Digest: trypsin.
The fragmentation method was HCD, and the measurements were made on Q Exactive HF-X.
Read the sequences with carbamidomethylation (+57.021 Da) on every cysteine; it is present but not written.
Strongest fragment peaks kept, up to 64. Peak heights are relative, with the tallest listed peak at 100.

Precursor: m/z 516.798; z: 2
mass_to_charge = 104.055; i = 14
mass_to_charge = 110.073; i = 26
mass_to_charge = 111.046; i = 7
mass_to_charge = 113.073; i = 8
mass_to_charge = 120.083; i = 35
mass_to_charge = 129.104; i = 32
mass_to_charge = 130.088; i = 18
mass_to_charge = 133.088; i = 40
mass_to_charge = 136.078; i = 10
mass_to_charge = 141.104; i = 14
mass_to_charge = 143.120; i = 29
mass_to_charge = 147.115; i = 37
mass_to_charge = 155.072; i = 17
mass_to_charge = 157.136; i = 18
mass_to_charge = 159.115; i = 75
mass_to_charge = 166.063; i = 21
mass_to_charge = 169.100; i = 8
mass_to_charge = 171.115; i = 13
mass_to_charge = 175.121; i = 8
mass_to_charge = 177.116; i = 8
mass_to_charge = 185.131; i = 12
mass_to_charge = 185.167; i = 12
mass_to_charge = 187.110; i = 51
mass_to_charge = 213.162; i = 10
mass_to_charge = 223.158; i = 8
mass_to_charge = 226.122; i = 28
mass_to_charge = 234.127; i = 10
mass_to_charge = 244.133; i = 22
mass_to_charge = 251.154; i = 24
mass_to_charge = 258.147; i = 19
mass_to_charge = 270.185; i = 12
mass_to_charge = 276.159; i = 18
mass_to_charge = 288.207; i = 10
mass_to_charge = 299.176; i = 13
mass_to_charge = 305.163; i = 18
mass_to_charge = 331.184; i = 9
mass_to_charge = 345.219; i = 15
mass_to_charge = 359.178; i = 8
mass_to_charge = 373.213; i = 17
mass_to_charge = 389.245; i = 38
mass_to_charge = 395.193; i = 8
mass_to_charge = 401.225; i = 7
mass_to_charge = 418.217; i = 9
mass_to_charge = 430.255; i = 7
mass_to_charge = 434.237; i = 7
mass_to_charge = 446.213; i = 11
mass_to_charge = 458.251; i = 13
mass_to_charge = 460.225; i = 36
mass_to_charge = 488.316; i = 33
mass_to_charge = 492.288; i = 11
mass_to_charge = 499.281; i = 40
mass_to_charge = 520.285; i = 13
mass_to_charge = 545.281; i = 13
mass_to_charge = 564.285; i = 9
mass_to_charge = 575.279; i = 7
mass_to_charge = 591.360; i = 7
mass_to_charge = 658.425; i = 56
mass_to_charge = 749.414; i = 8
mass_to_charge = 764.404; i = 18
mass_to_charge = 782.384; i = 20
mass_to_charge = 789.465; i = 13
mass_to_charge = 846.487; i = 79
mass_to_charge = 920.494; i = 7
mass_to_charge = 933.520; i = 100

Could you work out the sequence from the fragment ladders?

Precursor m/z = 516.798, charge = 2+, neutral mass = 1031.581 Da.

y ladder, starting at 19.018 for water plus a proton, read from the C-terminus:
y1 147.115: +128.097 = K
y2 276.159: +129.044 = E
y3 389.245: +113.086 = L/I
y4 488.316: +99.071 = V
y6 658.425: +170.109 = perhaps A + V, or G + L/I (order unknown)
y7 789.465: +131.040 = M
y8 846.487: +57.022 = G
y9 933.520: +87.033 = S
Step from the final y ion to the whole peptide (MH+): 99.07 = V

b series, read from the N-terminus, starting from a proton (1.007):
b2 187.110: +186.103 = perhaps S + V (order unknown)
b3 244.133: +57.023 = G
b ion 545.281: +301.148 = a stretch that the mass alone does not identify

From these steps alone: VSGM[gap 170.109]VLEK. Mass does not tell L from I, so L stands for either.

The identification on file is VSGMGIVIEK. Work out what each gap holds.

Gap 170.109 -> GI (170.106)
Whole peptide: calculated 1031.569 Da, measured 1031.581.

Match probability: 99%
Marked peaks: 933.520 y9, 846.487 y8, 159.115 a2, 658.425 y6, 187.110 b2, 389.245 y3, 147.115 y1, 488.316 y4, 129.104 y1-18, 143.120 int. GI-28, 226.122 b3-18, 244.133 b3, 258.147 y2-18, 130.088 y1-17, 276.159 y2, 104.055 immonium M, 789.465 y7, 545.281 b6, 171.115 int. GI, 185.167 int. IV-28, 270.185 int. GIV, 213.162 int. IV, 169.100 b2-18, 359.178 int. GMGI, 401.225 int. MGIV